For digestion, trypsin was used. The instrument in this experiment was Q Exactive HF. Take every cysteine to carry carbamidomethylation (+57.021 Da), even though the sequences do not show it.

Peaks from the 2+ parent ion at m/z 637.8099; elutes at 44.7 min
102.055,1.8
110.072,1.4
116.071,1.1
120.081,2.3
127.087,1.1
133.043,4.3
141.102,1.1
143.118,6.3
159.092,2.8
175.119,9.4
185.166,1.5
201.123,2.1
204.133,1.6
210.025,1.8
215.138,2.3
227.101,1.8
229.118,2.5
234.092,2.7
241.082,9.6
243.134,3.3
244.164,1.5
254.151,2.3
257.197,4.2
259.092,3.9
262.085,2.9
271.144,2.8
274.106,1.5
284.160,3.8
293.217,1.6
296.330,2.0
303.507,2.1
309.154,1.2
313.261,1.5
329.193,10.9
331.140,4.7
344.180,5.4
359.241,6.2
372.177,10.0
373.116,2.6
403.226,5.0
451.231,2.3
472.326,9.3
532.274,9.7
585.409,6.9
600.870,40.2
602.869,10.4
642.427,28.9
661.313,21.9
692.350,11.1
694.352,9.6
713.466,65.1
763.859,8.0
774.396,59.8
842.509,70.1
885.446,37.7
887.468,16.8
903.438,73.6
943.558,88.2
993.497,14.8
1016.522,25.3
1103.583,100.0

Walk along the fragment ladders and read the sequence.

The precursor m/z of 637.8099 at charge 2+ translates to a neutral mass of 1273.605 Da.

y ladder from the C-terminus, baseline water + proton = 19.018:
y1 175.119: +156.101 = R
y3 403.226: +228.107 = a gap that could be D + L/I, or E + V, or M + P
y4 532.274: +129.048 = E
y5 661.313: +129.039 = E
y6 774.396: +113.083 = L/I
y7 903.438: +129.042 = E
y8 1016.522: +113.084 = L/I
Last y -> MH+ (whole peptide): 258.09 = a mass that would fit E + E

b ladder as read from the N-terminus, with a proton (1.007) as the base:
b2 259.092: +258.085 = a mass that would fit E + E
b3 372.177: +113.085 = L/I

Result: <gap 258.085>LELEE<gap 228.107>R, incomplete where a mass is shown. L stands for leucine or isoleucine, which have the same mass.

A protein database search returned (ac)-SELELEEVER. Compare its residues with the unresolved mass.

258.085 = (ac)-SE (calculated 258.085)
228.107 = VE (calculated 228.111)
Its calculated mass is 1273.604 Da, and the precursor gives 1273.605.

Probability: 99%
Ions assigned: 175.12 = y1+ +R, 403.23 = y3+ +VE, 532.27 = y4+ +E, 661.31 = y5+ +E, 774.40 = y6+ +L, 903.44 = y7+ +E, 1016.52 = y8+ +L, 259.09 = b2+ +(ac)-SE, 372.18 = b3+ +L, 241.08 = b2-H2O+, 102.06 = a1+, 344.18 = a3+
Probable co-eluting peptide: AVCTEAGLLALR/2 at m/z 637.35, with 331.14 = b3+, 359.24 = y3+, 472.33 = y4+, 585.41 = y5+, 642.43 = y6+, 713.47 = y7+, 842.51 = y8+, 943.56 = y9+, 1103.58 = y10+